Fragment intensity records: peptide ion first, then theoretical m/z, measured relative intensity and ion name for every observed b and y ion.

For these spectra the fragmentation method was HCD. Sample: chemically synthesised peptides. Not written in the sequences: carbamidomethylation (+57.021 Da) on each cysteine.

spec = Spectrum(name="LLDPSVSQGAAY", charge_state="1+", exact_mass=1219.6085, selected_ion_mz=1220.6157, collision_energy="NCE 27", ions=[
    (182.081, 0.6, "y1"),
    (227.175, 0.7, "b2"),
    (253.118, 1.7, "y2"),
    (324.155, 1.0, "y3"),
    (342.202, 6.9, "b3"),
    (381.177, 15.0, "y4"),
    (439.255, 2.3, "b4"),
    (509.235, 19.1, "y5"),
    (526.287, 6.9, "b5"),
    (596.267, 69.1, "y6"),
    (625.356, 66.7, "b6"),
    (695.336, 11.0, "y7"),
    (712.388, 30.6, "b7"),
    (782.368, 1.8, "y8"),
    (840.446, 53.2, "b8"),
    (879.421, 100.0, "y9"),
    (897.468, 27.2, "b9"),
    (968.505, 75.5, "b10"),
    (994.448, 21.7, "y10"),
    (1039.542, 67.8, "b11"),
    (1107.532, 1.2, "y11")
])

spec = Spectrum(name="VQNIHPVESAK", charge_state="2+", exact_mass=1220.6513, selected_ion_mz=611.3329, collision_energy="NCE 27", ions=[
    (147.113, 14.2, "y1"),
    (218.150, 5.4, "y2"),
    (228.134, 63.9, "b2"),
    (305.182, 16.4, "y3"),
    (342.177, 51.4, "b3"),
    (384.206, 5.5, "y7²⁺"),
    (434.225, 7.7, "y4"),
    (440.748, 1.5, "y8²⁺"),
    (455.261, 21.9, "b4"),
    (459.246, 0.5, "b8²⁺"),
    (497.769, 35.3, "y9²⁺"),
    (502.762, 1.5, "b9²⁺"),
    (533.293, 4.4, "y5"),
    (561.799, 32.5, "y10²⁺"),
    (592.320, 44.7, "b5"),
    (630.346, 100.0, "y6"),
    (689.373, 1.0, "b6"),
    (767.405, 72.7, "y7"),
    (788.441, 3.5, "b7"),
    (880.489, 16.4, "y8"),
    (917.484, 8.8, "b8"),
    (994.532, 55.8, "y9"),
    (1004.516, 3.7, "b9"),
    (1075.553, 6.8, "b10"),
    (1122.590, 1.3, "y10")
])

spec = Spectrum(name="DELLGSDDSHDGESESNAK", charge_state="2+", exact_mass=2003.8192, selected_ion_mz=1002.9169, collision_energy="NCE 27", ions=[
    (147.113, 10.2, "y1"),
    (218.150, 14.6, "y2"),
    (245.077, 64.8, "b2"),
    (332.193, 5.4, "y3"),
    (358.161, 100.0, "b3"),
    (419.225, 24.1, "y4"),
    (471.245, 12.6, "b4"),
    (528.266, 9.4, "b5"),
    (548.267, 7.4, "y5"),
    (615.298, 5.6, "b6"),
    (635.299, 19.0, "y6"),
    (739.287, 10.6, "y14²⁺"),
    (767.798, 57.2, "y15²⁺"),
    (821.364, 35.7, "y8"),
    (824.340, 55.4, "y16²⁺"),
    (880.882, 42.1, "y17²⁺"),
    (936.391, 26.6, "y9"),
    (945.403, 16.3, "y18²⁺"),
    (1069.443, 8.5, "b10"),
    (1073.449, 17.0, "y10"),
    (1160.481, 25.2, "y11"),
    (1184.470, 14.4, "b11"),
    (1275.508, 15.0, "y12"),
    (1370.534, 12.1, "b13"),
    (1390.535, 13.2, "y13"),
    (1477.567, 11.9, "y14"),
    (1534.589, 52.3, "y15"),
    (1586.609, 7.6, "b15"),
    (1647.673, 9.8, "y16")
])

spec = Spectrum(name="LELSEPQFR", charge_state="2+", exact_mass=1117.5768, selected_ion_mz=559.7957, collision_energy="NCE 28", ions=[
    (175.119, 3.1, "y1"),
    (243.134, 82.0, "b2"),
    (274.153, 2.4, "y4²⁺"),
    (322.187, 2.5, "y2"),
    (338.674, 0.3, "y5²⁺"),
    (356.218, 9.4, "b3"),
    (382.190, 0.4, "y6²⁺"),
    (438.732, 7.1, "y7²⁺"),
    (443.250, 2.9, "b4"),
    (450.246, 1.4, "y3"),
    (503.254, 1.2, "y8²⁺"),
    (547.299, 70.3, "y4"),
    (572.293, 2.4, "b5"),
    (676.341, 18.3, "y5"),
    (763.373, 69.3, "y6"),
    (876.457, 100.0, "y7"),
    (1005.500, 11.6, "y8")
])

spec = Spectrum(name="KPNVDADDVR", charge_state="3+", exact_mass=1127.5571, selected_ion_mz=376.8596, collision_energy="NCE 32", ions=[
    (175.119, 63.4, "y1"),
    (226.155, 16.9, "b2"),
    (274.187, 100.0, "y2"),
    (340.198, 22.0, "b3"),
    (389.214, 32.0, "y3"),
    (439.266, 16.6, "b4"),
    (504.241, 22.3, "y4"),
    (554.293, 27.7, "b5"),
    (575.278, 19.7, "y5"),
    (625.330, 7.3, "b6"),
    (690.305, 5.5, "y6")
])

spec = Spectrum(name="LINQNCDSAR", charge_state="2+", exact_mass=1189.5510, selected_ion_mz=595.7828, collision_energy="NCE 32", ions=[
    (175.119, 7.9, "y1"),
    (227.175, 21.9, "b2"),
    (246.156, 4.1, "y2"),
    (333.188, 19.9, "y3"),
    (341.218, 5.1, "b3"),
    (425.677, 1.8, "y7²⁺"),
    (448.215, 8.5, "y4"),
    (469.277, 1.4, "b4"),
    (482.699, 8.4, "y8²⁺"),
    (539.241, 1.4, "y9²⁺"),
    (583.320, 1.2, "b5"),
    (608.246, 18.2, "y5"),
    (722.289, 40.6, "y6"),
    (850.347, 20.0, "y7"),
    (964.390, 100.0, "y8"),
    (1077.474, 5.5, "y9")
])

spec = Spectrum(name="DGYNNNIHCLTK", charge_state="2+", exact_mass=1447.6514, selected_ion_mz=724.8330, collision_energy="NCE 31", ions=[
    (147.113, 41.8, "y1"),
    (173.056, 3.7, "b2"),
    (248.160, 53.6, "y2"),
    (336.119, 23.4, "b3"),
    (361.245, 27.2, "y3"),
    (450.162, 8.5, "b4"),
    (500.256, 14.2, "y8²⁺"),
    (521.275, 88.7, "y4"),
    (557.277, 24.1, "y9²⁺"),
    (564.205, 10.3, "b5"),
    (638.809, 21.2, "y10²⁺"),
    (658.334, 100.0, "y5"),
    (667.320, 23.9, "y11²⁺"),
    (678.248, 10.5, "b6"),
    (771.418, 40.6, "y6"),
    (791.332, 8.9, "b7"),
    (885.461, 38.9, "y7"),
    (928.391, 12.6, "b8"),
    (999.504, 46.3, "y8"),
    (1088.421, 14.4, "b9"),
    (1113.547, 55.5, "y9"),
    (1302.553, 6.1, "b11")
])

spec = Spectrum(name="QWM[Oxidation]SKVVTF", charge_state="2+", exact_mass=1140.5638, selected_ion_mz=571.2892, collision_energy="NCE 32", ions=[
    (166.086, 100.0, "y1"),
    (267.134, 99.2, "y2"),
    (315.145, 4.4, "b2"),
    (488.750, 7.0, "b8²⁺"),
    (549.213, 3.2, "b4"),
    (593.366, 2.8, "y5"),
    (680.398, 9.4, "y6"),
    (776.376, 7.8, "b6"),
    (827.433, 12.1, "y7"),
    (875.444, 6.9, "b7"),
    (976.492, 2.7, "b8")
])